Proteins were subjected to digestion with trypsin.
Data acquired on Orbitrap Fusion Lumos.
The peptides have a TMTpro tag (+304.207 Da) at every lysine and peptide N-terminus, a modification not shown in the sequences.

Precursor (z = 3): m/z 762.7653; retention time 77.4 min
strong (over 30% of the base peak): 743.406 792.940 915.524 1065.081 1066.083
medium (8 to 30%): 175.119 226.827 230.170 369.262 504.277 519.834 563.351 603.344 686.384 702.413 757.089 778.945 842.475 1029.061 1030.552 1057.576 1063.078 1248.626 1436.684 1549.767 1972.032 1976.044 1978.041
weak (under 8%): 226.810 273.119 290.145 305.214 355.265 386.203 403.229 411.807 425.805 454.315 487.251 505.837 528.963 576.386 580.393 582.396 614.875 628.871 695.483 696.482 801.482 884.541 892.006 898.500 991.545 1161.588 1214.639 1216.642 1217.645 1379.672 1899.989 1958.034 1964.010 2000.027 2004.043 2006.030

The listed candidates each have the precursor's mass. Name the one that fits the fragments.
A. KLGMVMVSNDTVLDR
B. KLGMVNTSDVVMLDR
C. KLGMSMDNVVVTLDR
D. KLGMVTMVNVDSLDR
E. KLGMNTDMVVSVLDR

Choose C, KLGMSMDNVVVTLDR.

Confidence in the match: almost certain, 99%
Labelled peaks: {"y_8": 915.52, "b_8^2+": 743.41, "b_9^2+": 792.94, "y_1": 175.12, "y_14": 1549.77, "b_7^2+": 686.38, "y_13": 1436.68, "b_10^2+": 842.48, "y_6": 702.41, "b_4^2+": 519.83, "y_11": 1248.63, "b_5^2+": 563.35, "y_5": 603.34, "y_4": 504.28, "y_9": 1030.55, "p-NH3^3+": 757.09, "b_1^2+": 369.26, "b_3^2+": 454.32, "b_2^2+": 425.81, "y_12": 1379.67, "y_10": 1161.59, "y_7": 801.48, "whole tag": 305.21, "b_11^2+": 892.01, "b_6^2+": 628.87, "y_2": 290.15, "y_3": 403.23, "y_4-NH3": 487.25, "y_2-NH3": 273.12, "y_3-NH3": 386.20, "y_8-NH3": 898.50}